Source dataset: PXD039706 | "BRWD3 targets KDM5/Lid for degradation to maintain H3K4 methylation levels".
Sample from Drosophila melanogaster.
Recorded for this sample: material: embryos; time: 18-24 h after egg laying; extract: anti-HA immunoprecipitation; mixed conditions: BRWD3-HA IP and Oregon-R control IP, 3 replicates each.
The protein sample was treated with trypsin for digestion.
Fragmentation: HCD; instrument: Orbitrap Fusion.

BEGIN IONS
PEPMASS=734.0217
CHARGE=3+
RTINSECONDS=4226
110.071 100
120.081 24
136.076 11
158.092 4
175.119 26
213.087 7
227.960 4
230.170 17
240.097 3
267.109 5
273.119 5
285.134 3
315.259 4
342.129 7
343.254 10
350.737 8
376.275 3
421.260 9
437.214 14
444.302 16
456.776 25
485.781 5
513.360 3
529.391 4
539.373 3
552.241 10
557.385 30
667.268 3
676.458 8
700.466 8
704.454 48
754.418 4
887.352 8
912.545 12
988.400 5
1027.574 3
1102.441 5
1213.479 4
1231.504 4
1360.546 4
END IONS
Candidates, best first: {"(tmt)-ITLFHEQNTGYDDFDR": "confident, 99%"}
Molecular formula: C95[13C]4H143N24[15N]O32; Calculated monoisotopic mass: 2199.0436 Da; Bonds covered: 13 of 15; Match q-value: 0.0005; Cleavage: one end was not made by the enzyme; Order taken from the database: G10-Y11, F14-D15
Identified fragments: 110.071 [imm(H)], 120.081 [imm(F)], 136.076 [imm(Y)], 158.092 [y1-NH3], 175.119 [y1], 230.170 [cleaved tag], 267.109 [int(HE)], 273.119 [y2-NH3], 285.134 [int(FH)], 315.259 [a1], 343.254 [b1], 421.260 [b5++], 437.214 [y3], 444.302 [b2], 485.781 [b6++], 529.391 [a3], 539.373 [b3-H2O], 552.241 [y4], 557.385 [b3], 667.268 [y5], 676.458 [a4], 704.454 [b4], 887.352 [y7], 988.400 [y8], 1102.441 [y9], 1213.479 [y10-NH3]